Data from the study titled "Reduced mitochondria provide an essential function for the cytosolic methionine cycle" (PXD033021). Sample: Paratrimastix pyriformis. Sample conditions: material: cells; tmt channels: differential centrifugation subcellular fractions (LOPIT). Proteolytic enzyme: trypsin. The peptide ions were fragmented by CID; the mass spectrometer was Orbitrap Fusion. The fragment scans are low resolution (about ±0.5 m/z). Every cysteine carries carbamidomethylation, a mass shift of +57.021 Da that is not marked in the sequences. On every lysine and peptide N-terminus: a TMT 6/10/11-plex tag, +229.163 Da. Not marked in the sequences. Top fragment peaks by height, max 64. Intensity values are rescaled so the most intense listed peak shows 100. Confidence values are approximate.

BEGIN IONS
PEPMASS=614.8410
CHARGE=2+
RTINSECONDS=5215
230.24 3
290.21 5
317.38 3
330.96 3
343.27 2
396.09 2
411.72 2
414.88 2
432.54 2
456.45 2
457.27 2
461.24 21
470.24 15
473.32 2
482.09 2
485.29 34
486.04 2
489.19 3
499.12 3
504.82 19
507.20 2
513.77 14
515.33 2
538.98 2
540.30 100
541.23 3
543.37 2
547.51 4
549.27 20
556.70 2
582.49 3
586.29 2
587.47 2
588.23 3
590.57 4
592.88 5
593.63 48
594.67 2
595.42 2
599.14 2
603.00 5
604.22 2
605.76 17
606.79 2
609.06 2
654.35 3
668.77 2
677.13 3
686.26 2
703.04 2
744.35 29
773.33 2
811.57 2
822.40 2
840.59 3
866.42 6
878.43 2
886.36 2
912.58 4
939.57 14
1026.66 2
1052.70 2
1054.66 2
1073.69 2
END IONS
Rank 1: SPAPGGGSVSAL [secure]
Modified residues: only the fixed ones; Molecular formula: C50[13C]4H90N13[15N]O18; Precursor mass error: +1.0 ppm; Backbone bonds with an ion: 7 of 11; Species: Paratrimastix pyriformis; Observed mass: 1227.667 Da; Residues the ladder does not order: P2-A3, G6-S8, A11-L12
Identified fragments:
290.21: y3
317.38: b1
485.29: b3
515.33: y6-H2O
582.49: b4
590.57: y7
605.76: precursor-H2O++
744.35: y9
840.59: b8
912.58: y11
939.57: b9
1026.66: b10